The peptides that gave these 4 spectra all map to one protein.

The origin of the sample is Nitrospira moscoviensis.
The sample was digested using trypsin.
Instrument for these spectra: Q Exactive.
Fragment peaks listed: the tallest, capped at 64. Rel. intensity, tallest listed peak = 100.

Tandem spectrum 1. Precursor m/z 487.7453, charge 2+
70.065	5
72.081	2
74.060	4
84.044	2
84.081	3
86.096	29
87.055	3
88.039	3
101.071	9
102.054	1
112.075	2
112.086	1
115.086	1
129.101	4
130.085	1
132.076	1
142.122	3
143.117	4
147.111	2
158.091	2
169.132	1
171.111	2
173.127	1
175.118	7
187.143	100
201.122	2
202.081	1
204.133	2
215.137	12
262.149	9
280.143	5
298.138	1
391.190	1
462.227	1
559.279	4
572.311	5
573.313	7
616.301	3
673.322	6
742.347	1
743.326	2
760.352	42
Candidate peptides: {"TISGGPAESR": 0.99}
Marked peaks: 70.07 (Imm-P), 74.06 (a1), 84.04 (Imm-E-H2O), 86.10 (Imm-L/I), 102.05 (Imm-E), 112.09 (Imm-R-NH3), 158.09 (y1-NH3), 173.13 (int. IS-CO), 175.12 (y1), 187.14 (a2), 201.12 (int. IS), 202.08 (int. SGG), 215.14 (b2), 262.15 (y2), 280.14 (y5^2+), 298.14 (int. PAE), 391.19 (y3), 462.23 (y4), 559.28 (y5), 616.30 (y6), 673.32 (y7), 742.35 (y8-H2O), 743.33 (y8-NH3), 760.35 (y8)

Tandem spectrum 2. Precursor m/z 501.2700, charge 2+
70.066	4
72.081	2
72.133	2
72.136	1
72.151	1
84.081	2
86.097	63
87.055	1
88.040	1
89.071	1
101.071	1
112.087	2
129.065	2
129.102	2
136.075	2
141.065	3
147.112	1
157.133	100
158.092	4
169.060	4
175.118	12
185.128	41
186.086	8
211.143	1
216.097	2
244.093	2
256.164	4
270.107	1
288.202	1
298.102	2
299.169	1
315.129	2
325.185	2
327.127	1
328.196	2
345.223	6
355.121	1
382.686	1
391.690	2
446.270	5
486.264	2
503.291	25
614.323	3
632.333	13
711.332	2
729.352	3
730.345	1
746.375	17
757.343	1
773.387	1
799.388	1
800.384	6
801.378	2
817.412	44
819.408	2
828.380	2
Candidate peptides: {"AIANEGTGLR": 0.99}
Marked peaks: 86.10 (Imm-L/I), 87.06 (Imm-N), 112.09 (Imm-R-NH3), 157.13 (a2), 158.09 (y1-NH3), 175.12 (y1), 185.13 (b2), 186.09 (int. AN), 216.10 (int. GTG), 244.09 (int. NE), 256.16 (b3), 288.20 (y2), 299.17 (int. IAN), 315.13 (int. ANE), 328.20 (y3-NH3), 345.22 (y3), 446.27 (y4), 486.26 (y5-NH3), 503.29 (y5), 614.32 (y6-H2O), 632.33 (y6), 729.35 (y7-NH3), 746.38 (y7), 800.38 (y8-NH3), 817.41 (y8)

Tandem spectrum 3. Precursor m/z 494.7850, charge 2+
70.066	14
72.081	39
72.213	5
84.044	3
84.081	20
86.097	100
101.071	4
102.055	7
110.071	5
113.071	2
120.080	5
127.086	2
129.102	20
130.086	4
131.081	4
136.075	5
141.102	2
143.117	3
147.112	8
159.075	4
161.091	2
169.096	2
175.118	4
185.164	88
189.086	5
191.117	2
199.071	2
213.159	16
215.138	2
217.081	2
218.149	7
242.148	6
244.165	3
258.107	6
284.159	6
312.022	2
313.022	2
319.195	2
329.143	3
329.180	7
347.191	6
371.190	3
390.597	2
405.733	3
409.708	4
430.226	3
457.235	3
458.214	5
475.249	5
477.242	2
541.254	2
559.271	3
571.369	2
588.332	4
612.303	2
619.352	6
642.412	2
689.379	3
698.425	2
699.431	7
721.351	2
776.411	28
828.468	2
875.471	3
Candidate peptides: {"LVSTLQEAK": 0.99}
Marked peaks: 72.08 (Imm-V), 84.04 (Imm-E-H2O), 84.08 (Imm-K-NH3), 86.10 (Imm-L/I), 101.07 (Imm-Q), 102.06 (Imm-E), 129.10 (y1-H2O), 130.09 (y1-NH3), 147.11 (y1), 161.09 (int. ST-CO), 185.16 (a2), 189.09 (int. ST), 213.16 (b2), 215.14 (int. TL), 218.15 (y2), 242.15 (int. LQ), 258.11 (int. QE), 329.14 (int. QEA), 329.18 (y3-H2O), 347.19 (y3), 371.19 (int. LQE), 430.23 (int. STLQ), 457.24 (y4-H2O), 475.25 (y4), 588.33 (y5), 689.38 (y6), 776.41 (y7), 875.47 (y8)

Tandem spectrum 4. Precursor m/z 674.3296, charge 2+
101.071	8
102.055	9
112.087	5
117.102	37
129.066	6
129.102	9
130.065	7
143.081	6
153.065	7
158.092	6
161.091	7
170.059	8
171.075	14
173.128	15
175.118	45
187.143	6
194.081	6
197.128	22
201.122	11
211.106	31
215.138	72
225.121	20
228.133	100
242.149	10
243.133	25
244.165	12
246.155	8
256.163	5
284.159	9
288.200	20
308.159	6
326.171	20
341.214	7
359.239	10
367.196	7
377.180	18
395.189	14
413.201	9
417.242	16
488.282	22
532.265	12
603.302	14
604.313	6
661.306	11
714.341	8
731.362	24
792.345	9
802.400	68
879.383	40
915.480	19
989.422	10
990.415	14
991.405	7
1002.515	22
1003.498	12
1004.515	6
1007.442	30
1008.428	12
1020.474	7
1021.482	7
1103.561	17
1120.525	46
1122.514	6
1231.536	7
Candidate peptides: {"VQIQSMEDEIR": 0.99}
Marked peaks: 101.07 (Imm-Q), 102.06 (Imm-E), 112.09 (Imm-R-NH3), 158.09 (y1-NH3), 175.12 (y1), 211.11 (b2-NH3), 228.13 (b2), 288.20 (y2), 341.21 (b3), 417.24 (y3), 532.27 (y4), 661.31 (y5), 792.35 (y6), 879.38 (y7), 989.42 (y8-H2O), 990.42 (y8-NH3), 1007.44 (y8), 1120.53 (y9), 1231.54 (y10-NH3)
Probably co-isolated: ELTSLAQDEIAR (2+, m/z 673.35): 243.13 (b2), 246.16 (y2), 359.24 (y3), 488.28 (y4), 603.30 (y5), 731.36 (y6), 802.40 (y7), 915.48 (y8), 1002.52 (y9), 1103.56 (y10)

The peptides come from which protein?
Proteasome-associated ATPase (arc, A0A0K2GG68).

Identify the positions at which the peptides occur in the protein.
VQIQSMEDEIR (48-58), LVSTLQEAK (77-85), AIANEGTGLR (517-526), TISGGPAESR (569-578).

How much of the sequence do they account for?
7% of the protein: 40 of 589 residues.